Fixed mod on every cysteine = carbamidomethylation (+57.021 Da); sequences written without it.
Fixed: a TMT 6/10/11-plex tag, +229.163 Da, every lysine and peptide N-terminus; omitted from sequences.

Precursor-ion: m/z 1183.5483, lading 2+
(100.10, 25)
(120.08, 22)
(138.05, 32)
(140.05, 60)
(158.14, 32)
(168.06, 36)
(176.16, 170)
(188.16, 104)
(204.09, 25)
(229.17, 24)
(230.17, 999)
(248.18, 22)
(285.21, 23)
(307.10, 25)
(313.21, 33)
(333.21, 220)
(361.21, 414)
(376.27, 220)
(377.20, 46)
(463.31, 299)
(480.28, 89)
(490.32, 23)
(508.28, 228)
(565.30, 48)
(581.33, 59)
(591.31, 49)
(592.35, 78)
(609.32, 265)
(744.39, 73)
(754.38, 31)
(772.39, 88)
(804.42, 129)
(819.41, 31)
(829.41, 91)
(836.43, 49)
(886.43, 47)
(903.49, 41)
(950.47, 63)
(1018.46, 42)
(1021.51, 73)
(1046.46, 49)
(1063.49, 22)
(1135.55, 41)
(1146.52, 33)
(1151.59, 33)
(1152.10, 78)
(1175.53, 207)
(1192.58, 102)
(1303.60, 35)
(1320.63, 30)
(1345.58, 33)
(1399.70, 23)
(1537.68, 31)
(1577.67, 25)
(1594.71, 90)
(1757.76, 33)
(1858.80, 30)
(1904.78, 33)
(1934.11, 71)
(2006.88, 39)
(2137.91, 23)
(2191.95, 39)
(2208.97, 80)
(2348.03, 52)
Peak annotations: 376.27 (y1), 463.31 (y2), 592.35 (y3), 836.43 (y5), 950.47 (y6), 1021.51 (y7), 1135.55 (y8), 1192.58 (y9), 1320.63 (y10), 1537.68 (y12), 1594.71 (y13), 1757.76 (y14), 1858.80 (y15), 361.21 (b1), 508.28 (b2), 609.32 (b3), 772.39 (b4), 829.41 (b5), 886.43 (b6), 1046.46 (b7), 1345.58 (b10), 819.41 (y5-NH3), 1303.60 (y10-NH3), 1577.67 (y13-NH3), 591.31 (b3-H2O), 754.38 (b4-H2O), 333.21 (a1), 480.28 (a2), 581.33 (a3), 744.39 (a4), 1018.46 (a7), 120.08 (imm. F), 230.17 (tag ion)
Peptide: MFTYGGCQGNANN[Ammonia-loss]FESK (70%) or none of these (30%)
Observed mass: 2365.082 Da

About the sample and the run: The biological material was derived from Nematostella vectensis. The peptides come from proteins digested with trypsin. The data come from Q Exactive.